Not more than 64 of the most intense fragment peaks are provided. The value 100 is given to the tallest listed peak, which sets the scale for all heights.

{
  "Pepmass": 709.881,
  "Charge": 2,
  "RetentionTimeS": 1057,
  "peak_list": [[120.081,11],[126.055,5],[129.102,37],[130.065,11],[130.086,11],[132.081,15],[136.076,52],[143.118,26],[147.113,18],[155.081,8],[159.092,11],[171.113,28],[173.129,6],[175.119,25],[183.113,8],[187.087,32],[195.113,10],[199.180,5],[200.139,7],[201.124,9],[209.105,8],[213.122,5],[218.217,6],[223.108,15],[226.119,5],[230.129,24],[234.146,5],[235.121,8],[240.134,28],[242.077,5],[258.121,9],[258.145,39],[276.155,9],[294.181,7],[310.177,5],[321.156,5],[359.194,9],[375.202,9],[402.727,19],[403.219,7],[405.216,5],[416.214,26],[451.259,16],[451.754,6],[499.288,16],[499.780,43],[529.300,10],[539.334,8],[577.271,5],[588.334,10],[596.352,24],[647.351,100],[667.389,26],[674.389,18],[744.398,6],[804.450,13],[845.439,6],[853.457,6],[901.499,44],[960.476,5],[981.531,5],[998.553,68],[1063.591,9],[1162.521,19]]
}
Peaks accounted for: y10 = 998.553, immonium Y = 136.076, y9 = 901.499, y10++ = 499.780, b3 = 258.145, b3-H2O = 240.134, b2 = 171.113, y7 = 667.389, a2 = 143.118, y1 = 175.119, y6 = 596.352, y8++ = 402.727, y8 = 804.450, internal-PP = 195.113, internal-LS = 201.124, internal-GP = 155.081, internal-LS-H2O = 183.113, y5 = 539.334, internal-HA = 209.105, internal-PH = 235.121, internal-LS-CO = 173.129, internal-AGP = 226.119, y10-NH3 = 981.531
Sequence: GLSYPPHAGPGPLR - secure
Molecular formula: C65H99N19O17; Calculated monoisotopic mass: 1417.7466 Da; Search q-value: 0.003; Observed mass: 1417.747 Da

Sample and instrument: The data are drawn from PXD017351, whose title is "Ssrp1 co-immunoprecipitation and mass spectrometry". The sample derives from Mus musculus. Anti-HA magnetic bead immunoprecipitation from cell lysates, SDS elution, SDS-PAGE, digestion and labelling; EASY-nLC 1200 coupled to Q Exactive HF-X; searched with Proteome Discoverer 2.2. The sample: strain: E14 embryonic stem cells; material: cells; treatment: bait: 3HA-Ssrp1; extract: anti-HA immunoprecipitation. The peptides come from proteins digested with trypsin. Fragmentation was carried out by HCD.